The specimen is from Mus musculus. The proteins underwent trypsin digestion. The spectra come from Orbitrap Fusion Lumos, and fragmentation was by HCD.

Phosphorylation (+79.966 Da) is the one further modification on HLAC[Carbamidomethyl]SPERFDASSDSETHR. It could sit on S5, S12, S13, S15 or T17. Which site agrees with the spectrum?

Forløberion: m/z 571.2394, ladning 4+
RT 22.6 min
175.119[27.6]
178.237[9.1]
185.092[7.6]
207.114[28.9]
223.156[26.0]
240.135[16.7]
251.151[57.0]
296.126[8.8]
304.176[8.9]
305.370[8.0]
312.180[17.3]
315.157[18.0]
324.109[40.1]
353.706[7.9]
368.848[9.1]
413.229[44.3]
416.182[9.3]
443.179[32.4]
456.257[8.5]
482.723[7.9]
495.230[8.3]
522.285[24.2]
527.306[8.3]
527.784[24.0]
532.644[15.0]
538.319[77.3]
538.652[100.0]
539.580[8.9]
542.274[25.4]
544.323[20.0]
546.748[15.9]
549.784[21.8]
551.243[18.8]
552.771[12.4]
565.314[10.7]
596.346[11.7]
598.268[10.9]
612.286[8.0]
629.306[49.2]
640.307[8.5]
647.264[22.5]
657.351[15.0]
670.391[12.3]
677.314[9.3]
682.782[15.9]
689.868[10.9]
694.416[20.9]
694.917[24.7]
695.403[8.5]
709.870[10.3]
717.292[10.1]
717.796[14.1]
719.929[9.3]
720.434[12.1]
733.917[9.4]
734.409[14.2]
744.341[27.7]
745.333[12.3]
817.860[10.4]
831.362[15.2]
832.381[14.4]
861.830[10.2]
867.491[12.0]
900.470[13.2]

The site is S5: HLAC[Carbamidomethyl]S[Phospho]PERFDASSDSETHR. y9^2 at 495.230, b10^2 at 647.264 and b11^2 at 682.782 can be explained by S5 but not by S12. Putting the modification on S5 matches b10^2 at 647.264, b11^2 at 682.782 and y7 at 831.362; putting it on S13 does not. Judged by y5 at 629.306, b10^2 at 647.264 and y6 at 744.341, the fit is to S5 and not to S15.

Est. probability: 0.99
Marked peaks: 175.119 is y1, 312.180 is y2, 413.229 is y3, 207.114 is y3^2, 542.274 is y4, 629.306 is y5, 315.157 is y5^2, 744.341 is y6, 831.362 is y7, 416.182 is y7^2, 495.230 is y9^2, 251.151 is b2, 647.264 is b10^2, 682.782 is b11^2, 612.286 is y5-NH3, 304.176 is b3-H2O, 551.243 is b5-H3PO4, 598.268 is b10-H3PO4^2, 677.314 is b12-H3PO4^2, 717.292 is b12-H2O^2, 717.796 is b12-NH3^2, 861.830 is b15-H2O^2, 223.156 is a2, 546.748 is precursor-H3PO4^4